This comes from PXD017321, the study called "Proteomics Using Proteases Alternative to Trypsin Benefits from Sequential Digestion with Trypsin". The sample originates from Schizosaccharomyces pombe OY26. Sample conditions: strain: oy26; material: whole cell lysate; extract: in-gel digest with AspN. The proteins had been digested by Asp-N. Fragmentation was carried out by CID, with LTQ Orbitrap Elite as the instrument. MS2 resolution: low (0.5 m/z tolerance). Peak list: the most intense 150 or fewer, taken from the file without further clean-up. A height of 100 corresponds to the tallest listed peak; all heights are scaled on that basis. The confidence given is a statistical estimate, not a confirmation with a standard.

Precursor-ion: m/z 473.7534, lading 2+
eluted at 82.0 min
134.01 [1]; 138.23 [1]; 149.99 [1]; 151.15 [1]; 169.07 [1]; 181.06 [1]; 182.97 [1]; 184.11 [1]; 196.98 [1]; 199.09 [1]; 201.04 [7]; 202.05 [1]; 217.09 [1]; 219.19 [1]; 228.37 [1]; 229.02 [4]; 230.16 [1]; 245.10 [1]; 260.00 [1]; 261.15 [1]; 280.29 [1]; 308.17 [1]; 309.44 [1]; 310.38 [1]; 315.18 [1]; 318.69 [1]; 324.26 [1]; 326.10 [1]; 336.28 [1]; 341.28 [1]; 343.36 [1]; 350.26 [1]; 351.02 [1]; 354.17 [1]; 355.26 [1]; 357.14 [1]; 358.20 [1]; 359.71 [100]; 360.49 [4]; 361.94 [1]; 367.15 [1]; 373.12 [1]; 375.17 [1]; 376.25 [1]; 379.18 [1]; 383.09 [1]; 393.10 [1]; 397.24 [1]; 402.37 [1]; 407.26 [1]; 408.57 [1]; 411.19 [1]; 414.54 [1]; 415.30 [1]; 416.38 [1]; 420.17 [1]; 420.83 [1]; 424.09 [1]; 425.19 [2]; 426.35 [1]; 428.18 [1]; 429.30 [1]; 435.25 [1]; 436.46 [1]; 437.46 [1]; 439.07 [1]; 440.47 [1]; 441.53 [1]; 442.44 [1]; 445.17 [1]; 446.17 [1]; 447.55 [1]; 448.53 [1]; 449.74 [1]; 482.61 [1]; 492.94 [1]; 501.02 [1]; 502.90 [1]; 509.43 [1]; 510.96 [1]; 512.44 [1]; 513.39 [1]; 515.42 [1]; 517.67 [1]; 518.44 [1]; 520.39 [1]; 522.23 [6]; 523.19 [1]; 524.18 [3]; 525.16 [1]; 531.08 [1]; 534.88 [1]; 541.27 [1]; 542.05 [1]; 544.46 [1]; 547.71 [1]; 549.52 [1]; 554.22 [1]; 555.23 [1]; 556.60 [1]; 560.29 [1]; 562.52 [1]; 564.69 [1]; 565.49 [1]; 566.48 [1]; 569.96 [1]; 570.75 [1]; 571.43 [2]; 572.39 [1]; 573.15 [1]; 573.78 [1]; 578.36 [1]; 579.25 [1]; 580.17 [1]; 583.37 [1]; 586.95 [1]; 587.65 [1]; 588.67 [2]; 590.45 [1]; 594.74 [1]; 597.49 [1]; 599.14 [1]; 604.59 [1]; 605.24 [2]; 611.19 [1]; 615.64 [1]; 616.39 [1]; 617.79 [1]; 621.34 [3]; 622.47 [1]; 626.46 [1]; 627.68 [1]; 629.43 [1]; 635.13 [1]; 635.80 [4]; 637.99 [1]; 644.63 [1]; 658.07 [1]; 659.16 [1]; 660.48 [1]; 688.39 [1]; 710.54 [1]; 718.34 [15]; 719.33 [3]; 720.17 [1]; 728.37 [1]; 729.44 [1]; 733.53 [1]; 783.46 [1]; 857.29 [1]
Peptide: DLPVFREA
Conf.: 0.99
Elemental formula: C43H67N11O13
Calculated mass: 945.4920 Da
Share of listed intensity explained: 67%
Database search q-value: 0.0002
Species: Schizosaccharomyces pombe
Neutral mass: 945.492 Da
Matched peaks: 359.71: y6++ | 718.34: y6 | 522.23: y4 | 229.02: b2 | 621.34: y5 | 719.33: y6 M+1 | 523.19: y4 M+1 | 622.47: y5 M+1